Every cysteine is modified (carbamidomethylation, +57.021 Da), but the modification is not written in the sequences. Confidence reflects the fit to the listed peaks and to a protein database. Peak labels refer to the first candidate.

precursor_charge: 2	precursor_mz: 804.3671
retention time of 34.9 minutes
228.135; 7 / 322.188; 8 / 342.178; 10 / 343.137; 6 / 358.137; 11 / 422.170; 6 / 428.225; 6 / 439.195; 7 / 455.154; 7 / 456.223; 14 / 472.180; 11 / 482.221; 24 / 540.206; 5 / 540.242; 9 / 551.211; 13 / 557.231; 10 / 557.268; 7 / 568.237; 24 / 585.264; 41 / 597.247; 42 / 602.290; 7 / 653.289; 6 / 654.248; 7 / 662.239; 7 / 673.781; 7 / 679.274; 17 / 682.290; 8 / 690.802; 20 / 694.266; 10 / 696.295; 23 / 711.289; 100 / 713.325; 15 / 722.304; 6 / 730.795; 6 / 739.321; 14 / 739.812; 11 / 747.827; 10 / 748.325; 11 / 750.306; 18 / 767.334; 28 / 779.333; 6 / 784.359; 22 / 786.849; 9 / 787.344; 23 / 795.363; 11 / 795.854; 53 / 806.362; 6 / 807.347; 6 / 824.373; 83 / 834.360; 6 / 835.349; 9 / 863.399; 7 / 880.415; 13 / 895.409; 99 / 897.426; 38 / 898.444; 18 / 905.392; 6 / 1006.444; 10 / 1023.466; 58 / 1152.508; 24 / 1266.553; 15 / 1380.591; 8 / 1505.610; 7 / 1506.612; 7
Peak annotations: y2 +FR at 322.188, y3 +C at 482.221, y4 +D at 597.247, y5 +N at 711.289, y6 +L at 824.373, y7 +A at 895.409, y8 +Q at 1023.466, y9 +E at 1152.508, y10 +N at 1266.553, y11 +N at 1380.591, y11++ at 690.802, y12++ +N at 747.827, b2 +LN at 228.135, b3 +N at 342.178, b4 +N at 456.223, b5 +E at 585.264, b6 +Q at 713.325, b7 +A at 784.359, y5-NH3 at 694.266, y6-H2O at 806.362, y6-NH3 at 807.347, y8-NH3 at 1006.444, y11-NH3++ at 682.290, b4-NH3 at 439.195, b5-NH3 at 568.237, b6-NH3 at 696.295, b7-NH3 at 767.334, b8-NH3 at 880.415, a4 at 428.225, a5 at 557.268, precursor-H2O++ at 795.363, precursor-NH3++ at 795.854, int. NNN at 343.137, int. NNE at 358.137, int. NNNE at 472.180, y12++ isotope at 748.325
Leading candidate: LNNNEQALNDCFR (confidence 0.99)
PTMs: only the fixed ones | Calculated mass: 1606.7158 Da | Precursor error: +2.4 ppm | Bond coverage: 11 of 12 | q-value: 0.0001 | Precursor neutral mass: 1606.720 Da | Order not shown by the fragments: F12-R13

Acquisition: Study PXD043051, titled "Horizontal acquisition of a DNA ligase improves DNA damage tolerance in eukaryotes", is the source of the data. The specimen is from Adineta vaga. Protease: trypsin. Measurements were performed with timsTOF Pro as the instrument.